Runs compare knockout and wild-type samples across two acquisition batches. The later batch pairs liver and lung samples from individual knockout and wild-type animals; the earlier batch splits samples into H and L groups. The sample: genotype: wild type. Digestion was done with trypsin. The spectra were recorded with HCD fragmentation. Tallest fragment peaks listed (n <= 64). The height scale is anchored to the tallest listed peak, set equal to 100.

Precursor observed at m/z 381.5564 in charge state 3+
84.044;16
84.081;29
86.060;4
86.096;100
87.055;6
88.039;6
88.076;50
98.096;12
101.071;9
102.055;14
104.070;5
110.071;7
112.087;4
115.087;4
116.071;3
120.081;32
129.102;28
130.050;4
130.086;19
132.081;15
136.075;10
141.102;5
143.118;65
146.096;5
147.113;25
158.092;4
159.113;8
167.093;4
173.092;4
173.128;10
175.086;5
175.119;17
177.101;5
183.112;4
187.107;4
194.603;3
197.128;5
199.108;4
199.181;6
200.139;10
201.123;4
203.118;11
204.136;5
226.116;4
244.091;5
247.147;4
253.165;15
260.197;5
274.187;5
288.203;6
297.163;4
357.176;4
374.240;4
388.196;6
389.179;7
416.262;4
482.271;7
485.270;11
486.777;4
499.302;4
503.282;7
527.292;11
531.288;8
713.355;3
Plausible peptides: {"(+57.02)-LRAEIENIK": "65%", "LRAE(+57.02)IENIK": "10%"}
These differ only in where the modification sits.
Precursor neutral mass: 1141.647 Da
Peak assignments for the leading candidate:
84.044,Imm-E-H2O
84.081,Imm-K-NH3
86.096,Imm-L/I
87.055,Imm-N
102.055,Imm-E
112.087,Imm-R-NH3
129.102,y_1-H2O
130.086,y_1-NH3
143.118,a_1
147.113,y_1
260.197,y_2
357.176,int(IEN)
374.240,y_3
485.270,y_4-H2O
486.777,y_8 2+
499.302,a_4
503.282,y_4
527.292,b_4